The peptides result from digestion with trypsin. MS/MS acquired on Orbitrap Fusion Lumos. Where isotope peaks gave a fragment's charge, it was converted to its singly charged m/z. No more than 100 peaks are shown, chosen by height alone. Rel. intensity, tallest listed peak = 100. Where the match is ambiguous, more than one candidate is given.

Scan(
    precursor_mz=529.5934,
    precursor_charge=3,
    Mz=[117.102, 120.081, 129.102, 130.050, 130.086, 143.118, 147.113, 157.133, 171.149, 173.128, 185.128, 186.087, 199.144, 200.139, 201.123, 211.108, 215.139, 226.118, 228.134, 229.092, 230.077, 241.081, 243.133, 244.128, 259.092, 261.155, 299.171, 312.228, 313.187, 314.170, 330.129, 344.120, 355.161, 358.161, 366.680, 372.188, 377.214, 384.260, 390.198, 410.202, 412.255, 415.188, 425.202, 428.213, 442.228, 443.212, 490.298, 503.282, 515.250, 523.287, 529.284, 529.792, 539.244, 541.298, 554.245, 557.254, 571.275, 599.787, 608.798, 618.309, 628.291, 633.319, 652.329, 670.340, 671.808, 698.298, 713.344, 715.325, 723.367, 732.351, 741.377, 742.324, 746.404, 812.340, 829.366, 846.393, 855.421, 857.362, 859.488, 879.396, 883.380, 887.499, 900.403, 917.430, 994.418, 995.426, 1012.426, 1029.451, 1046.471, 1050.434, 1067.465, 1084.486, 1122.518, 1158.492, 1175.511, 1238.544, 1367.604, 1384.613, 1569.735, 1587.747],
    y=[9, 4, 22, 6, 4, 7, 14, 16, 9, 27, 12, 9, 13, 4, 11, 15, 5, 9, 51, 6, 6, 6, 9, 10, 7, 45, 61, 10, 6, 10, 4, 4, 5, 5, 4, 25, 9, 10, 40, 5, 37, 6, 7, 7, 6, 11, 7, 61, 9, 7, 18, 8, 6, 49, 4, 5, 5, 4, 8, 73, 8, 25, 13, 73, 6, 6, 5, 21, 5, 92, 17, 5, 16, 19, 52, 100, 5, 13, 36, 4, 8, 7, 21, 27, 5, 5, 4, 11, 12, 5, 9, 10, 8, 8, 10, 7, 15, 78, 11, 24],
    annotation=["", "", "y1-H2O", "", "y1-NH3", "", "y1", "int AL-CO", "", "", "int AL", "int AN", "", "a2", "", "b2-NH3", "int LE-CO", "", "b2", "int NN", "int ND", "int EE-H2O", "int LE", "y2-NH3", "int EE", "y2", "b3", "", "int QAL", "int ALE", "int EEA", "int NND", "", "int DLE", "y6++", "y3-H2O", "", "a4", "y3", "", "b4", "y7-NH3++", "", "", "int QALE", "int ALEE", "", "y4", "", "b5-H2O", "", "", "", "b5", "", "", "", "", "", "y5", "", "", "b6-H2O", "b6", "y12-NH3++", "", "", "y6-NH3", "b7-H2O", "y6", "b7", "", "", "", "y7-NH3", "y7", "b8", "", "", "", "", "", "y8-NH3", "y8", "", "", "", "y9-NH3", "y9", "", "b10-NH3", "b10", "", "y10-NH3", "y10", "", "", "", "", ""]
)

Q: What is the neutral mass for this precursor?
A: Mass (neutral) 1585.758 Da, computed as (m/z − 1.00728) × 3.

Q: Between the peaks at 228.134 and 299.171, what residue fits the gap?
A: The two peaks differ by 71.037; this matches alanine (A), residue mass 71.037.

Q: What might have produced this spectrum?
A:
#1 VQALEEANNDLENK - very high

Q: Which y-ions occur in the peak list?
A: y1, y2, y3, y4, y5, y6, y7, y8, y9 and y10.

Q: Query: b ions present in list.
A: b2, b3, b4, b5, b6, b7, b8 and b10.

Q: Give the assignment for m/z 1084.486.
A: The signal at m/z 1084.486 is annotated b10: the first 10 residues (VQALEEANND), charge 1+.

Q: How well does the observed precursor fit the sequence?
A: Error 0.0 ppm vs. calculated m/z 529.5934.